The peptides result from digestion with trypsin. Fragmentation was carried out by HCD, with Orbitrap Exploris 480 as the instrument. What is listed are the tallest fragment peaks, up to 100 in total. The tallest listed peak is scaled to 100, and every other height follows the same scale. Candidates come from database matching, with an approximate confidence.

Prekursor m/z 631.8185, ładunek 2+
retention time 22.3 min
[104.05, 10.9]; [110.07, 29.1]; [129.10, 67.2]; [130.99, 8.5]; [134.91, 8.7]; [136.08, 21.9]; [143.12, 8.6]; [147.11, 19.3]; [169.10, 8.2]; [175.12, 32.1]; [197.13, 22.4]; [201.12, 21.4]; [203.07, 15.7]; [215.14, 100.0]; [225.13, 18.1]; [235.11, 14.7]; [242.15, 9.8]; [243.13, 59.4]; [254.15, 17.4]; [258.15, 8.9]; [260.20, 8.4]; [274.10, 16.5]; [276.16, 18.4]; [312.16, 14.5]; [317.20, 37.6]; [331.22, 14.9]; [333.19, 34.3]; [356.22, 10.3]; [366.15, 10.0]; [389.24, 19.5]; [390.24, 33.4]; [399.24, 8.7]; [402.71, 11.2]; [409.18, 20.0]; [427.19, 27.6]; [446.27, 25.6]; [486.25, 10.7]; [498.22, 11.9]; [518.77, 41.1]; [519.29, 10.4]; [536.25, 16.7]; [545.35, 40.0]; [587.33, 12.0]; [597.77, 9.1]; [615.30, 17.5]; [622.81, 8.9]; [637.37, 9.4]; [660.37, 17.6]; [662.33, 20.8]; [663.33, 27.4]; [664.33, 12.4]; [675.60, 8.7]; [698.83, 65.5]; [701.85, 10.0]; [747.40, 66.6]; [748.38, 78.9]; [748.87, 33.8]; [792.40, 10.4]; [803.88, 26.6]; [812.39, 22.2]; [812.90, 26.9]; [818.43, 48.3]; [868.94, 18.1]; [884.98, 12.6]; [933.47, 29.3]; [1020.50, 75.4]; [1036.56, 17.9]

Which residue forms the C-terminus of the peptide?
R, arginine.

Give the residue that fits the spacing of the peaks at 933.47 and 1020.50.
Delta = 87.03; match: serine (S) (residue mass 87.03).

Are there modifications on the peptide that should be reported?
None to report.

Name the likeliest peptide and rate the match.
1. ELSDASDVLSAR (0.99)

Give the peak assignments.
175.12 y1; 215.14 a2; 225.13 b2-H2O; 243.13 b2; 274.10 internal-SDA; 312.16 b3-H2O; 333.19 y3; 427.19 b4-H2O; 446.27 y4; 498.22 b5-H2O; 545.35 y5; 622.81 p-H2O++; 660.37 y6; 747.40 y7; 818.43 y8; 933.47 y9; 1020.50 y10

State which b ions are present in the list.
b2.

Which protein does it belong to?
Chemotaxis protein (C3Y92_04050, A0A4P6HIS8, Solidesulfovibrio carbinolicus), residues 401 to 412.

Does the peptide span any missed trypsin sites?
There are none.

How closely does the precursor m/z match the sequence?
Error in ppm: +5.9 (calculated m/z 631.8148).